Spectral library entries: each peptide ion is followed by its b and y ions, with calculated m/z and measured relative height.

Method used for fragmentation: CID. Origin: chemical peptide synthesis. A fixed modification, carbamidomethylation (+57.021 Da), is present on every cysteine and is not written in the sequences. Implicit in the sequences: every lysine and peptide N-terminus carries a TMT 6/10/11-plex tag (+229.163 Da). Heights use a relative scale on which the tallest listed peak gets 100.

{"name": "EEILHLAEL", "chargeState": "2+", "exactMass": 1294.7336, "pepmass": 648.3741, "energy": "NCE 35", "peak_mz": [426.245, 445.266, 469.271, 482.787, 488.255, 518.305, 582.827, 601.339, 714.424, 851.482, 964.567, 1035.604], "int": [50, 2, 3, 42, 2, 50, 100, 3, 17, 11, 2, 1], "ann": ["b5++", "y4", "y8++", "b6++", "b2", "b7++", "b8++", "b3", "b4", "b5", "b6", "b7"]}

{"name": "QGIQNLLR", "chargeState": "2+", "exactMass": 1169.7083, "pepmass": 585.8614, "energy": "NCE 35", "peak_mz": [175.119, 288.203, 358.229, 401.287, 415.250, 515.330, 528.334, 643.389, 656.393, 756.473, 770.436, 813.494, 883.520, 996.604], "int": [16, 5, 41, 6, 24, 11, 54, 20, 38, 11, 87, 100, 84, 76], "ann": ["y1", "y2", "b1", "y3", "b2", "y4", "b3", "y5", "b4", "y6", "b5", "y7", "b6", "b7"]}

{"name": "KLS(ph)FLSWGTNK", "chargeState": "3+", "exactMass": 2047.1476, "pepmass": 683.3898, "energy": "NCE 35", "peak_mz": [245.663, 294.218, 350.760, 376.276, 417.737, 434.259, 461.253, 490.319, 507.793, 517.795, 564.335, 587.428, 591.366, 607.851, 648.388, 674.829, 700.512, 729.402, 731.371, 779.925, 834.467, 836.947, 921.499, 1034.583, 1127.663, 1181.652, 1348.650], "int": [1, 10, 14, 32, 5, 8, 5, 31, 5, 4, 73, 10, 39, 9, 100, 16, 11, 20, 12, 7, 66, 14, 74, 11, 3, 22, 1], "ann": ["y2++", "b1++", "b2++", "y1", "y5++", "b3++", "y6++", "y2", "b4++", "y7++", "b5++", "b1", "y3", "b6++", "y4", "y9++", "b2", "b8++", "y10++", "b9++", "y5", "b10++", "y6", "y7", "b5", "y8", "y9"]}

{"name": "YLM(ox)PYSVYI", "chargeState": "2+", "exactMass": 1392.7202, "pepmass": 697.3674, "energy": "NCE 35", "peak_mz": [295.165, 394.234, 481.266, 506.318, 644.329, 653.353, 741.382, 888.417, 913.469, 1000.501, 1001.501, 1099.570], "int": [52, 4, 6, 2, 4, 24, 14, 2, 12, 10, 6, 100], "ann": ["y2", "y3", "y4", "b2", "y5", "b3", "y6", "y7", "b5", "b6", "y8", "b7"]}

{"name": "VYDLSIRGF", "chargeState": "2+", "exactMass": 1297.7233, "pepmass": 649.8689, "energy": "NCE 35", "peak_mz": [329.239, 379.209, 492.293, 538.819, 567.329, 579.325, 607.329, 692.409, 720.413, 807.445, 920.529, 970.499], "int": [8, 1, 6, 32, 7, 4, 88, 100, 8, 22, 7, 25], "ann": ["b1", "y3", "y4", "b7++", "b8++", "y5", "b3", "y6", "b4", "b5", "b6", "y8"]}

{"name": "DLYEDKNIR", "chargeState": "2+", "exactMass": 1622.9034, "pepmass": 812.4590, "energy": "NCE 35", "peak_mz": [288.203, 345.197, 380.256, 437.769, 458.281, 502.290, 621.345, 640.364, 668.861, 725.403, 750.387, 759.504, 865.414, 874.531, 1003.573, 1166.637, 1279.721, 1336.715, 1449.799], "int": [1, 9, 6, 1, 4, 2, 4, 56, 4, 9, 9, 100, 48, 9, 3, 5, 7, 2, 7], "ann": ["y2", "b1", "y4++", "y5++", "b2", "y6++", "b3", "y8++", "b7++", "b8++", "b4", "y4", "b5", "y5", "y6", "y7", "y8", "b7", "b8"]}

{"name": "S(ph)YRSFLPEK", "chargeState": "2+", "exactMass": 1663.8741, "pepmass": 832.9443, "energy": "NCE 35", "peak_mz": [358.231, 376.276, 397.169, 475.281, 505.318, 532.262, 553.332, 560.232, 602.371, 634.864, 645.310, 715.455, 716.333, 803.365, 862.524, 949.556, 950.433, 1063.517, 1105.657, 1160.570, 1268.720, 1289.613], "int": [2, 72, 20, 2, 12, 2, 8, 2, 100, 57, 44, 33, 28, 9, 18, 38, 18, 66, 9, 2, 39, 25], "ann": ["y4++", "y1", "b1", "y6++", "y2", "b6++", "y7++", "b2", "y3", "y8++", "b8++", "y4", "b3", "b4", "y5", "y6", "b5", "b6", "y7", "b7", "y8", "b8"]}

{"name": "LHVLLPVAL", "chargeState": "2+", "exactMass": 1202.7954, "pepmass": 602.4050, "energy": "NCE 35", "peak_mz": [203.139, 343.254, 346.736, 399.260, 403.279, 451.805, 480.313, 501.339, 512.344, 536.858, 579.382, 625.428, 692.466, 805.550, 1001.671, 1072.708], "int": [1, 2, 4, 44, 18, 16, 5, 65, 9, 100, 16, 4, 14, 94, 3, 1], "ann": ["y2", "b1", "b4++", "y4", "b5++", "b6++", "b2", "b7++", "y5", "b8++", "b3", "y6", "b4", "b5", "b7", "b8"]}

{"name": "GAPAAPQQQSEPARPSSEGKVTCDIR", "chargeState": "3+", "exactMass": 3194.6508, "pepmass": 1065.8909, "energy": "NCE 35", "peak_mz": [358.229, 526.319, 597.356, 809.929, 950.526, 951.507, 1010.008, 1016.028, 1177.656, 1217.148, 1266.682, 1294.659, 1300.158, 1335.677, 1371.196, 1419.722, 1455.240, 1511.277, 1577.815], "int": [2, 3, 4, 2, 1, 11, 8, 2, 5, 1, 3, 6, 9, 2, 1, 11, 100, 4, 3], "ann": ["b2", "b4", "b5", "b14++", "b8", "y15++", "b18++", "y16++", "y8", "b20++", "b21++", "b11", "y21++", "y22++", "y23++", "y24++", "y25++", "b25++", "y12"]}

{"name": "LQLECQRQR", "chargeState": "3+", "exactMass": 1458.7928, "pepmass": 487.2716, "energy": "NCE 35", "peak_mz": [175.119, 230.143, 294.172, 303.178, 343.254, 374.188, 438.709, 459.279, 471.313, 495.251, 559.280, 579.319, 584.397, 587.337, 643.348, 713.440, 747.368, 873.470, 1001.529], "int": [12, 8, 5, 10, 11, 100, 3, 3, 42, 3, 9, 28, 35, 3, 39, 48, 1, 3, 1], "ann": ["y1", "y3++", "y4++", "y2", "b1", "y5++", "y6++", "y3", "b2", "y7++", "y8++", "b7++", "b3", "y4", "b8++", "b4", "y5", "b5", "b6"]}